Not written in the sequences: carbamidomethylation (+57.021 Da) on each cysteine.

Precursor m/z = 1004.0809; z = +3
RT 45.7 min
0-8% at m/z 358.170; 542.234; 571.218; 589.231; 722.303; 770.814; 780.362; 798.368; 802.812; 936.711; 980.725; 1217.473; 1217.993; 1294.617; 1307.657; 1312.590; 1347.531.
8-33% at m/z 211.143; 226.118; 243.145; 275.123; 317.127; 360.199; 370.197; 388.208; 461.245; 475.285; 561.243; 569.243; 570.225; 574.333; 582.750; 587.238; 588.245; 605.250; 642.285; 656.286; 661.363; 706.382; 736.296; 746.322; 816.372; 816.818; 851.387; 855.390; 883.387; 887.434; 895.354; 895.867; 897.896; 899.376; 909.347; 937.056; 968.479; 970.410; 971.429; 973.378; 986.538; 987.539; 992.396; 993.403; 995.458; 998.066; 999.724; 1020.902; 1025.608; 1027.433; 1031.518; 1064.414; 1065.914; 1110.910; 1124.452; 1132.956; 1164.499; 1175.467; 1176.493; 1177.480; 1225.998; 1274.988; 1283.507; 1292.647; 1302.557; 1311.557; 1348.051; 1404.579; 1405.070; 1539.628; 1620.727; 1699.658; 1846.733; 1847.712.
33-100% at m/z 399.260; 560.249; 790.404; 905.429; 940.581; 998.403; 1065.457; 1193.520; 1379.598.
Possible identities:
  AMNKDWHSGHFCCWQCDESLTGQR (confidence 99%)
PTMs: only the fixed ones; Formula: C125H180N40O40S4; Monoisotopic mass: 3009.2163 Da; Error: +1.5 ppm; Intensity explained: 60%; Backbone bonds with an ion: 20 of 23; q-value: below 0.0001; Observed mass: 3009.221 Da; Order not shown by the fragments: A1-M2, G22-R24
Labelled peaks:
ion	m/z
y9	1065.457
y10	1193.520
y7	790.404
prec-NH3^3	998.403
y8	905.429
y11	1379.598
b5	560.249
y20^2	1283.507
y17^2	1064.414
y6	661.363
b7	883.387
y18^2	1132.956
y19^2	1225.998
y4	461.245
y12	1539.628
b15^2	973.378
y13	1699.658
y3	360.199
b10	1164.499
y22^2 iso1	1405.070
prec-H2O^3	998.066
y10-NH3	1176.493
b14^2	909.347
y15^2	992.396
b11^2	656.286
y14	1846.733
b10^2	582.750
int NK	243.145
b6	746.322
y16^2	1020.902
y8-H2O	887.434
b12^2	736.296
b8	970.410
y5	574.333
b11	1311.557
b17^2	1110.910
a7	855.390
y22^2	1404.579
y18-NH3^2	1124.452
b9	1027.433
y20-NH3^2	1274.988
b3	317.127
b5-H2O	542.234
y19-NH3^2	1217.473
y21^2	1347.531
int NKD	358.170

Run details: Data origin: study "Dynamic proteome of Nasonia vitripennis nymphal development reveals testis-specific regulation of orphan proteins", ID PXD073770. Biological source: Nasonia vitripennis. The proteins had been digested by trypsin. Mass spectrometer used: Q Exactive HF.